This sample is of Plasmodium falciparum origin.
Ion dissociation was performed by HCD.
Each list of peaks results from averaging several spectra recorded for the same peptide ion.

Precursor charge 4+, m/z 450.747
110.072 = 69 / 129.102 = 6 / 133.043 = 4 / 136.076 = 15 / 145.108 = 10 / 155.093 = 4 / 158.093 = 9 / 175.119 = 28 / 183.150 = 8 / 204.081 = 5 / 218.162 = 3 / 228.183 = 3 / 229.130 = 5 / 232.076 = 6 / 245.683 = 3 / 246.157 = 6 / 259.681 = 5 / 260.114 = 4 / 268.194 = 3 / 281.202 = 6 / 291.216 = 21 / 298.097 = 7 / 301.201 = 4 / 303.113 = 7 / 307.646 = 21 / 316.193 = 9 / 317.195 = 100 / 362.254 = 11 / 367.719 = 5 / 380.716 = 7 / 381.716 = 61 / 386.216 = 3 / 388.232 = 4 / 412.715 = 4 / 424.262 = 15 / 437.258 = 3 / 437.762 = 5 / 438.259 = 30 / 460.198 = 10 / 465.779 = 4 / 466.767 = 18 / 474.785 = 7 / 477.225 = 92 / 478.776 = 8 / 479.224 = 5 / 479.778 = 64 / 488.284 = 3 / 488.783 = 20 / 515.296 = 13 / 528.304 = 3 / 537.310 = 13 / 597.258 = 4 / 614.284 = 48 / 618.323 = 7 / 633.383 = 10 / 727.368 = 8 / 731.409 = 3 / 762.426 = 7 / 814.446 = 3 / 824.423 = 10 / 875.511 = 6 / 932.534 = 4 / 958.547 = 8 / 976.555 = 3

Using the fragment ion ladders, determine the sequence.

The precursor at m/z 450.747, charge 4+, has a neutral mass of 1798.959 Da.

y series (read from the C-terminus; start 19.018, water plus a proton):
y1 175.119: +156.101 = R
y3 317.195: +142.076 = perhaps A + A
y? 477.225: +160.030 = a mass that would fit C + G
y? 614.284: +137.059 = H
y? 727.368: +113.084 = L/I
y? 824.423: +97.055 = P
Delta (MH+ - last y): 975.54 = an unresolved gap

b series, N-terminal residue first, counted from a proton (1.007):
b1 246.157: +245.150 = T with the terminal +144.10
b3 633.383: +387.226 = a mass that would fit D + K(+144.10)
b4 762.426: +129.043 = E
b5 875.511: +113.085 = L/I
b6 976.555: +101.044 = T

These steps get as far as (itraq4)-T<gap 387.226>ELTPLH<gap 160.030><gap 142.076>R, leaving the gaps open. Leu and Ile weigh the same, so both are written L.

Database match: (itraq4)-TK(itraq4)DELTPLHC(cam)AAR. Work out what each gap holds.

K(itraq4)D weighs 387.224, for the gap of 387.226.
C(cam) weighs 160.031, for the gap of 160.030.
AA weighs 142.074, for the gap of 142.076.
The peptide's calculated mass is 1798.960 Da.

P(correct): 99%
Matched peaks:
175.12  y1
317.20  y3
477.23  y4
614.28  y5
307.65  y5(2+)
727.37  y6
824.42  y7
412.72  y7(2+)
246.16  b1
259.68  b2(2+)
633.38  b3
762.43  b4
381.72  b4(2+)
875.51  b5
438.26  b5(2+)
976.56  b6
488.78  b6(2+)
537.31  b7(2+)
158.09  y1-17
229.13  y2-17
460.20  y4-17
597.26  y5-17
958.55  b6-18
479.78  b6-18(2+)
528.30  b7-18(2+)
218.16  a1
204.08  internal-C(cam)A-28
232.08  internal-C(cam)A
298.10  internal-HC(cam)
303.11  internal-C(cam)AA
388.23  internal-K(itraq4)D
110.07  imm H
133.04  imm C(cam)
145.11  tag ion